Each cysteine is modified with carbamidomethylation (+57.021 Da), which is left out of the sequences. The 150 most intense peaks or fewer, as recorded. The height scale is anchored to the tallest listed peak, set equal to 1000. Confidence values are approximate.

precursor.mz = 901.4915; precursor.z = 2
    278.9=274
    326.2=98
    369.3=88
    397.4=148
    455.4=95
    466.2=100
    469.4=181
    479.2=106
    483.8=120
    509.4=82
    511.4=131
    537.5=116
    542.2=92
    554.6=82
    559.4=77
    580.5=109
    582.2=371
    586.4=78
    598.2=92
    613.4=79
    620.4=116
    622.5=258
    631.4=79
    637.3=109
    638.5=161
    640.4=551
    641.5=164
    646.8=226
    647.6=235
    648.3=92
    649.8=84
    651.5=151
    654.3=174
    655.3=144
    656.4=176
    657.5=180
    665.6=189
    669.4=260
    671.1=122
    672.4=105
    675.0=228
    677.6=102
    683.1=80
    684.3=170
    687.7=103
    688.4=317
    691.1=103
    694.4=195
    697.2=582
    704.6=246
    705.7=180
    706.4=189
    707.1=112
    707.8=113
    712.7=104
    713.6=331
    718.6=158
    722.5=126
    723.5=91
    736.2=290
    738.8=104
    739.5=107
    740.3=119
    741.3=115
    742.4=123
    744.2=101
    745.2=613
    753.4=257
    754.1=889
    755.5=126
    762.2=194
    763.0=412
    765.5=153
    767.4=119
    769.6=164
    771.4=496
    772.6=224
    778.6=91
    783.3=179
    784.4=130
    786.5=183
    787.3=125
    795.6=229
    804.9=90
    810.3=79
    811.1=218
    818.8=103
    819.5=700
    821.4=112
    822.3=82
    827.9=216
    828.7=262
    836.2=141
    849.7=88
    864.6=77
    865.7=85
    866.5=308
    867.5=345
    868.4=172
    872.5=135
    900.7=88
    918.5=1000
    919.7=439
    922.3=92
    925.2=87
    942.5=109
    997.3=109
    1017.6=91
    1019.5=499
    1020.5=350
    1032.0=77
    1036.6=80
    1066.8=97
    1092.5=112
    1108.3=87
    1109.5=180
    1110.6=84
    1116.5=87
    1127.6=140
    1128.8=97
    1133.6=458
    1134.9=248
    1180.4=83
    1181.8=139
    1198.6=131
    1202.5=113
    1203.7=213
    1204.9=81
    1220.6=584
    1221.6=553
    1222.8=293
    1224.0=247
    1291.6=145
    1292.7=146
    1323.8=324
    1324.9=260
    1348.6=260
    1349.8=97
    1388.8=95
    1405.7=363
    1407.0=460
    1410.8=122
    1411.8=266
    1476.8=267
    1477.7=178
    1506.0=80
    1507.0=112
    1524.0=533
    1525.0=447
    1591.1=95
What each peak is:
m/z 479.2: y4
m/z 821.4: y7 +KLT
m/z 918.5: y8 +P
m/z 1019.5: y9 +T
m/z 1133.6: y10 +N
m/z 1220.6: y11 +S
m/z 1291.6: y12 +A
m/z 1348.6: y13 +G
m/z 675.0: y13(2+)
m/z 1405.7: y14 +G
m/z 1476.8: y15 +A
m/z 795.6: y16(2+) +L
m/z 326.2: b3 +VIL
m/z 397.4: b4 +A
m/z 511.4: b6 +GG
m/z 669.4: b8 +AS
m/z 1109.5: b12
m/z 1323.8: b14 +LT
m/z 1410.8: b15 +S
m/z 1524.0: b16 +L
m/z 1116.5: y10-17
m/z 866.5: b10-18
m/z 867.5: b10-17
m/z 1506.0: b16-18
m/z 369.3: a4
m/z 868.4: b10-17 M+1
m/z 919.7: y8 M+1
m/z 1020.5: y9 M+1
m/z 1110.6: b12 M+1
m/z 1221.6: y11 M+1
m/z 1292.7: y12 M+1
m/z 1324.9: b14 M+1
m/z 1349.8: y13 M+1
m/z 1477.7: y15 M+1
m/z 1525.0: b16 M+1
Putative peptide: VILAGGASNTPKLTSLME, 0.99
Modified residues: none; Precursor error: +1.6 ppm; Matched intensity: 33%; Measured neutral mass: 1800.968 Da

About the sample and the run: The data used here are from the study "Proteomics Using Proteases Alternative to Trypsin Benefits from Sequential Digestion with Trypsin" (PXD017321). Organism: Schizosaccharomyces pombe OY26. Sample details: strain: oy26; material: whole cell lysate; extract: in-gel digest with GluC. The digest was prepared with Glu-C. Instrument: LTQ Orbitrap Elite; fragmentation: CID. Fragment tolerance: 0.5 m/z.